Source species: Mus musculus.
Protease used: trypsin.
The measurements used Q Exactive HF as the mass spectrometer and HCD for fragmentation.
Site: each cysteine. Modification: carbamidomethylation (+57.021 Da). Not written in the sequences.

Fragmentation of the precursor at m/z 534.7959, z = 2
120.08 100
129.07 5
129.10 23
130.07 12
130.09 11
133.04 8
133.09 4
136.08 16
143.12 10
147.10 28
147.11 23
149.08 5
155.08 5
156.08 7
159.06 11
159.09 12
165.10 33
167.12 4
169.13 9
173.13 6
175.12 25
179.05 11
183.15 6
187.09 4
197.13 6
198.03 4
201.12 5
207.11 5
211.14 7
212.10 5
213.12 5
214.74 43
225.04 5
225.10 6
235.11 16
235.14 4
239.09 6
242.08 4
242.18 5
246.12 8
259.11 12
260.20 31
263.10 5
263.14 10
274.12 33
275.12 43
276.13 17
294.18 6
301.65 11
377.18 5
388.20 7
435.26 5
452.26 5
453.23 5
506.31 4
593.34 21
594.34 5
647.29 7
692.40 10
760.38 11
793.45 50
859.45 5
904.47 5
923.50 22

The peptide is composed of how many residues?
It has 9 residues.

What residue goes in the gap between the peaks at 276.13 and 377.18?
gap=101.05; residue=threonine (T); residue mass=101.05

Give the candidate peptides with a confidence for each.
FQTVSALFR (0.99)

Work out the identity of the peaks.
{"175.12": "y1", "435.26": "y3", "506.31": "y4", "593.34": "y5", "692.40": "y6", "793.45": "y7", "276.13": "b2", "377.18": "b3", "904.47": "y8-17", "452.26": "y8-18^2+", "259.11": "b2-17", "120.08": "imm. F"}

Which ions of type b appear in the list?
b2 and b3.